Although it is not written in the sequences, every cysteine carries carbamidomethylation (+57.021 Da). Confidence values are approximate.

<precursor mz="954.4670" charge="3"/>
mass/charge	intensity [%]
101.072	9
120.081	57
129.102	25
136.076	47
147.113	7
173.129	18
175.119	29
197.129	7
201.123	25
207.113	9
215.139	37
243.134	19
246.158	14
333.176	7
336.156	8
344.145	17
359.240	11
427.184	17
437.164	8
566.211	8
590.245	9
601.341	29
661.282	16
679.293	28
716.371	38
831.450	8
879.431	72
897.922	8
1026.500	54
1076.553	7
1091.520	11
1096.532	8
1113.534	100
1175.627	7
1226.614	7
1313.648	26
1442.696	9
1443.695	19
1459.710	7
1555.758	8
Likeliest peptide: EISDYALEGLQSLESLSFYDNQLAR
Estimated confidence: 99%
Modified residues: none
Calculated monoisotopic mass: 2860.3767 Da
Backbone bonds with an ion: 14 of 24
From protein: Leucine-rich repeat neuronal protein 2 (LRRN2, O75325)
Location: 227-251
Taxon: Homo sapiens
Residues the ladder does not order: E1-I2, S3-A6, L7-L10, Q11-L13, N21-Q22
Peak assignments: y1 175.119, y2 246.158, y3 359.240, y5 601.341, y6 716.371, y7 879.431, y8 1026.500, y9 1113.534, y10 1226.614, y11 1313.648, y12 1442.696, b2 243.134, b6 679.293, b10 1091.520, b4-H2O 427.184, b5-H2O 590.245, b6-H2O 661.282, a2 215.139, internal IS-CO 173.129, internal IS 201.123, internal SDYA 437.164, immonium Q 101.072, immonium F 120.081, immonium Y 136.076

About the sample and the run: Origin (species): Homo sapiens. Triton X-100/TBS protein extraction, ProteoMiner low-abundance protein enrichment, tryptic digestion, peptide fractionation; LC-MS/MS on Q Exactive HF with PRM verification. Sample details: material: kidney tissue; method: LC-MS/MS, Q Exactive HF. Proteolysis was carried out with trypsin. Fragmentation type: HCD.